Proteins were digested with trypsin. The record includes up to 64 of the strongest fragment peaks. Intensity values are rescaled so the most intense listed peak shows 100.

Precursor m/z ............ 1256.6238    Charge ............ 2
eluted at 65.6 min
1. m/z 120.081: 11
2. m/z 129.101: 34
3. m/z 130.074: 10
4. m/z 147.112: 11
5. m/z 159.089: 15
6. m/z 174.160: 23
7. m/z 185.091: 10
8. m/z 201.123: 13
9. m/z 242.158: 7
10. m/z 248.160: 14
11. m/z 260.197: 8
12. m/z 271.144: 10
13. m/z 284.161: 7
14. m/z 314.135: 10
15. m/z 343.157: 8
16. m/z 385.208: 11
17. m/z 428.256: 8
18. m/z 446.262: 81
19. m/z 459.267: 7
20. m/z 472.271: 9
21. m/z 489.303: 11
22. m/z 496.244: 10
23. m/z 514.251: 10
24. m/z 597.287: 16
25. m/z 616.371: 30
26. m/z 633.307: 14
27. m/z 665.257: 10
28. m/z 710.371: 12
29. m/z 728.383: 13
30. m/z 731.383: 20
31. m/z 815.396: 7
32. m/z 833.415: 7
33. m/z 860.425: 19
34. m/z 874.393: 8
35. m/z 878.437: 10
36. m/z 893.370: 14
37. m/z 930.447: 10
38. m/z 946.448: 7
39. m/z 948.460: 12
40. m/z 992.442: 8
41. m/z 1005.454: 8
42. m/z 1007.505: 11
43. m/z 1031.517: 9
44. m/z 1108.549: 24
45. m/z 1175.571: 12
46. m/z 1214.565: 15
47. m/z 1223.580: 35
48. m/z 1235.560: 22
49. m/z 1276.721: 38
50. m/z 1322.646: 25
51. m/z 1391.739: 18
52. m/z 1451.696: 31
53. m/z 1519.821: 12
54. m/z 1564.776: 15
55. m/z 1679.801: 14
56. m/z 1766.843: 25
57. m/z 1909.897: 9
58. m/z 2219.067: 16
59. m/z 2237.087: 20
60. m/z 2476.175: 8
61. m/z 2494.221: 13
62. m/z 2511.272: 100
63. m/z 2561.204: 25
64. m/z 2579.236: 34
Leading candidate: SLTTETLSDIEVDTFEDGLPTTK
ID confidence: good
Elemental formula: C108H174N24O44
Calculated monoisotopic mass: 2511.2116 Da
Precursor mass error: +8.5 ppm
Explained intensity: 46%
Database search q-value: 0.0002
Peak assignments: y1 147.112, y2 248.160, y4 446.262, y6 616.371, y7 731.383, y8 860.425, y9 1007.505, y10 1108.549, y11 1223.580, y12 1322.646, y13 1451.696, y14 1564.776, y15 1679.801, y16 1766.843, b2 201.123, b6 633.307, b8 833.415, b9 948.460, y1-H2O 129.101, y4-H2O 428.256, b3-H2O 284.161, b4-H2O 385.208, b5-H2O 514.251, b7-H2O 728.383, b9-H2O 930.447, imm(F) 120.081